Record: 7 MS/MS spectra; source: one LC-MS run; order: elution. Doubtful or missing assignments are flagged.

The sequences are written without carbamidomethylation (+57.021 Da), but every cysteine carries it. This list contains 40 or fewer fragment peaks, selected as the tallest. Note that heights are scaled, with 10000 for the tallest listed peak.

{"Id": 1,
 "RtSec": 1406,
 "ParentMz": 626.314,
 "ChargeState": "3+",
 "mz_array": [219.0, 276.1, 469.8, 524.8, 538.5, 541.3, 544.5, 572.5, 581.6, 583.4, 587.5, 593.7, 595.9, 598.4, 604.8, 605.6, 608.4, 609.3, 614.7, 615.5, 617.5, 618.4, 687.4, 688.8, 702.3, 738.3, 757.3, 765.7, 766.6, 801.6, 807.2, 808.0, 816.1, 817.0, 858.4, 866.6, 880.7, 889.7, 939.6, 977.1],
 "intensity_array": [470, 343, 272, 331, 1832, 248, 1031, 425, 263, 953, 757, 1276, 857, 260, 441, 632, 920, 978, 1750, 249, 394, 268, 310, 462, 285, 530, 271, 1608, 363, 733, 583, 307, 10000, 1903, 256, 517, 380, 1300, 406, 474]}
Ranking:
#1 VFTGYRSQHNDAVGPTK: 0.99
Chemical formula: C82H125N25O26 | Protein match: Catabolic NAD-specific glutamate dehydrogenase RocG (rocG, P39633) | Location: 64-80 | Measured neutral mass: 1875.920 Da | Order not shown by the fragments: G4-Q8, V13-K17
Annotation: 469.8 (y9++), 572.5 (y6), 593.7 (y16+++), 595.9 (b10++), 687.4 (y7), 688.8 (b12++), 765.7 (y14++), 801.6 (y8), 816.1 (y15++), 889.7 (y16++), 939.6 (b8)

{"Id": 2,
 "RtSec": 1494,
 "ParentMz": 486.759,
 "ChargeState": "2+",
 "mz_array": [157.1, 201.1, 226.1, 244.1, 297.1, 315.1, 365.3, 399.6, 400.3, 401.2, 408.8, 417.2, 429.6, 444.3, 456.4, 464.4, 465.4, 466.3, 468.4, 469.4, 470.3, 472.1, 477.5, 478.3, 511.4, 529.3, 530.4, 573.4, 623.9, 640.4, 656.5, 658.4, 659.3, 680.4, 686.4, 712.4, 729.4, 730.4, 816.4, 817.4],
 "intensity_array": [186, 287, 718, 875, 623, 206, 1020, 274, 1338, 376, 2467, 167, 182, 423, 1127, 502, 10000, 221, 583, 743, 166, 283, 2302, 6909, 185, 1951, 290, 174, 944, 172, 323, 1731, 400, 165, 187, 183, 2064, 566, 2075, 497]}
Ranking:
#1 SLNEERPK: 0.99
Chemical formula: C40H69N13O15 | Measured neutral mass: 971.503 Da | Order not shown by the fragments: S1-L2, P7-K8
Annotation: 201.1 (b2), 244.1 (y2), 297.1 (b3-H2O), 315.1 (b3), 365.3 (b6++), 400.3 (y3), 401.2 (y3 isotope), 444.3 (b4), 477.5 (precursor-H2O++), 529.3 (y4), 530.4 (y4 isotope), 573.4 (b5), 658.4 (y5), 659.3 (y5 isotope), 729.4 (b6), 730.4 (b6 isotope)

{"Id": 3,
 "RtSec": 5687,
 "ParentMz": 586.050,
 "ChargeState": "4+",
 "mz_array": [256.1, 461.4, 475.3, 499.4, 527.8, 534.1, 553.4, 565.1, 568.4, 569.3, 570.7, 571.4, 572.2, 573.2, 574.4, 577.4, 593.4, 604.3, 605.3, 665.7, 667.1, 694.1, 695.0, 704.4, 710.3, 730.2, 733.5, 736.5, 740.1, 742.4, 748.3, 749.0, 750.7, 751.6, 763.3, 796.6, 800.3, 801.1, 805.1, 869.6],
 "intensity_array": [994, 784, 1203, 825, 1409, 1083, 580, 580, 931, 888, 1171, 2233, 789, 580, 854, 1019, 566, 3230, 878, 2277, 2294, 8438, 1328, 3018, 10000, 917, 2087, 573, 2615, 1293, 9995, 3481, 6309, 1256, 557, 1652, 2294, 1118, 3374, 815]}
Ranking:
#1 VNELDERIGHFANIEETLNK: 0.90
Chemical formula: C101H161N29O35 | Protein match: Septum site-determining protein DivIVA (divIVA, P71021) | Location: 50-69 | Measured neutral mass: 2340.171 Da | Order not shown by the fragments: V1-N2, L4-D5, E6-A12, N13-I14, T17-K20
Annotation: 461.4 (b12+++), 475.3 (y4), 553.4 (b5-H2O), 571.4 (b5), 572.2 (b5 isotope), 604.3 (y5), 605.3 (y5 isotope), 667.1 (y17+++), 710.3 (y18+++), 733.5 (y6), 748.3 (y19+++ or b13++), 805.1 (b14++), 869.6 (b15++)

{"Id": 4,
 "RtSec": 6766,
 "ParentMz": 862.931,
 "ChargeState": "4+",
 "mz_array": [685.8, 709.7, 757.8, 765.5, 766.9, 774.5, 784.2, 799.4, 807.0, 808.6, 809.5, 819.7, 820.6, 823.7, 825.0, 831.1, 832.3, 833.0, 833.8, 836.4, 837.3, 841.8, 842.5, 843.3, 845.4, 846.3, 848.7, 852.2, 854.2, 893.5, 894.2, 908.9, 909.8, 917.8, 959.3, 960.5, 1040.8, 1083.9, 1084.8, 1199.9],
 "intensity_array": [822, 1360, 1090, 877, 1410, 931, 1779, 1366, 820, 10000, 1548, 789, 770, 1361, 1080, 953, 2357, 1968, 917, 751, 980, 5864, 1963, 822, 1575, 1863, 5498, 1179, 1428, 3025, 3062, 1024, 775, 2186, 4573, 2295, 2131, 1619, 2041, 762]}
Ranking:
#1 ISPIRGGTDGSQLSYMGLPTPNIFTGGENFHGK: 0.60
#2 another sequence or form: 0.40
Measured neutral mass: 3447.695 Da
Annotation: 765.5 (b8-NH3), 766.9 (b15++), 808.6 (y15++), 845.4 (y8), 893.5 (y17++), 959.3 (y18++), 1040.8 (y19++), 1083.9 (y20++ or y31+++)

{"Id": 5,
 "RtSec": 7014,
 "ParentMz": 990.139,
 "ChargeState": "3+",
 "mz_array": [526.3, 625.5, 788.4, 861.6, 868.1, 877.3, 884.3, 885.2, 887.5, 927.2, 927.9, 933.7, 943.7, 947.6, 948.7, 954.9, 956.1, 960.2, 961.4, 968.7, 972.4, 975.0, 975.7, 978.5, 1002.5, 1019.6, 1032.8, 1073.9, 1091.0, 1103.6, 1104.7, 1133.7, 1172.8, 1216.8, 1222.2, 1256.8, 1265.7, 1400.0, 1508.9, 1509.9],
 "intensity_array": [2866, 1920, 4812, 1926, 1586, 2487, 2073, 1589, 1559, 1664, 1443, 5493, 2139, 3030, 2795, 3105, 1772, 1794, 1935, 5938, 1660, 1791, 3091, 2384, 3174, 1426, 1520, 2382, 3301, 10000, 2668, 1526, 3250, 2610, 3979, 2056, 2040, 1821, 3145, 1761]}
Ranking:
#1 AVSFSEDSPYPKDSELLTDVYVSYEK: 0.90
Chemical formula: C134H198N28O48 | Protein match: Acetoin:2,6-dichlorophenolindophenol oxidoreductase subunit alpha (acoA, O31404) | Location: 305-330 | Measured neutral mass: 2967.395 Da | Order not shown by the fragments: A1-V2, S3-S8, P9-Y10, P11-L16, Y24-K26
Annotation: 526.3 (y4), 625.5 (y5), 788.4 (y6), 868.1 (b16-H2O++), 877.3 (b16++), 887.5 (y7), 933.7 (b17++), 943.7 (y16++), 975.0 (b18-H2O++), 1002.5 (y8), 1073.9 (y18++), 1091.0 (b20++), 1103.6 (y9), 1104.7 (y9 isotope), 1172.8 (b21++), 1216.8 (y10), 1222.2 (b22++), 1256.8 (b23-H2O++), 1265.7 (b23++), 1400.0 (y24++)

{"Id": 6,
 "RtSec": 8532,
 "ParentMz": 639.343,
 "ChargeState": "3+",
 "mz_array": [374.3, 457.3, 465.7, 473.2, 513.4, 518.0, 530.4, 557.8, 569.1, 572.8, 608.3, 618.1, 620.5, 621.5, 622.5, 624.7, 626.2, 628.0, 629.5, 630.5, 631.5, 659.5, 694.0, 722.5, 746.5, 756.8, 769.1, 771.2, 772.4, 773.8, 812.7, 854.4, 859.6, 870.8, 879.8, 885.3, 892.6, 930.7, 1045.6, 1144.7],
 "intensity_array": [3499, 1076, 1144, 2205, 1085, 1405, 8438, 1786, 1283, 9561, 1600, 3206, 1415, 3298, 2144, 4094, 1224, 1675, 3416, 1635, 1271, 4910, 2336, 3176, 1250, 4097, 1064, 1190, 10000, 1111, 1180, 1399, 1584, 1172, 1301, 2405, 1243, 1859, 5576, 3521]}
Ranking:
#1 [-17.0265]-QYERSVIADVLEGVNLK: 0.99
Chemical formula: C85H138N22O28 | Protein match: Lipoate-protein ligase LplJ (lplJ, O07608) | Location: 299-315 | Measured neutral mass: 1915.007 Da | Order not shown by the fragments: Q1-E3, R4-V6, N15-L16
Annotation: 374.3 (y3), 465.7 (b8++), 473.2 (y4), 513.4 (y5-NH3), 530.4 (y5), 572.8 (b10++), 620.5 (b11-H2O++), 629.5 (b11++), 659.5 (y6), 694.0 (b12++), 722.5 (b13++), 746.5 (b6), 756.8 (y14++), 772.4 (y7 or b14++), 812.7 (y15-H2O++), 859.6 (b7), 885.3 (b16++), 930.7 (b8), 1045.6 (b9), 1144.7 (b10)

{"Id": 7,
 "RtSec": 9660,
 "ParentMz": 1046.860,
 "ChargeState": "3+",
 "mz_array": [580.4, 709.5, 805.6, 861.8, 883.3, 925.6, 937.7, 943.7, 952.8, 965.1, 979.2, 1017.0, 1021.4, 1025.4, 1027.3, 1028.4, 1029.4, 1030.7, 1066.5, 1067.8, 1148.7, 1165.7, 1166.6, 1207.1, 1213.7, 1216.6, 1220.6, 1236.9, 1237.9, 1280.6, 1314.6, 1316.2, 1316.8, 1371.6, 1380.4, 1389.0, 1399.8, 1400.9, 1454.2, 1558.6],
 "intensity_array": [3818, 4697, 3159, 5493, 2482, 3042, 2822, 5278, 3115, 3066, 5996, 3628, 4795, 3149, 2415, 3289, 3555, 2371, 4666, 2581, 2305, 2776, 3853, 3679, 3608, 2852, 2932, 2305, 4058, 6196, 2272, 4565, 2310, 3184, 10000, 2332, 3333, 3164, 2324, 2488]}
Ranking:
#1 TFDPHVWFSIPLWIYAVDEIEAQFSK: 0.90
Chemical formula: C153H212N32O40 | Protein match: Manganese-binding lipoprotein MntA (mntA, O34385) | Location: 128-153 | Measured neutral mass: 3137.558 Da | Order not shown by the fragments: T1-W7, S9-I14, D18-I20, A22-K26
Annotation: 580.4 (y5), 709.5 (y6), 861.8 (b14-H2O++), 883.3 (b7), 1028.4 (b17-H2O++), 1030.7 (b8), 1066.5 (y9), 1148.7 (y10-NH3), 1165.7 (y10), 1236.9 (y11), 1280.6 (b21++), 1399.8 (y12), 1400.9 (y12 isotope)

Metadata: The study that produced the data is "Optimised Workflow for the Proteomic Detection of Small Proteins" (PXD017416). Organism of origin: Bacillus subtilis subsp. subtilis str. 168. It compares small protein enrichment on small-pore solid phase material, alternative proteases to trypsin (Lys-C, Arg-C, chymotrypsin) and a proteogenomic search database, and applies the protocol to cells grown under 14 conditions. Conditions of this sample: strain: 168 trp+; material: cells; extract: Lys-C digest; method: LTQ Orbitrap Elite, CID. Protease for the digest: trypsin. Fragmentation | CID. MS2 resolution: low (0.5 m/z tolerance).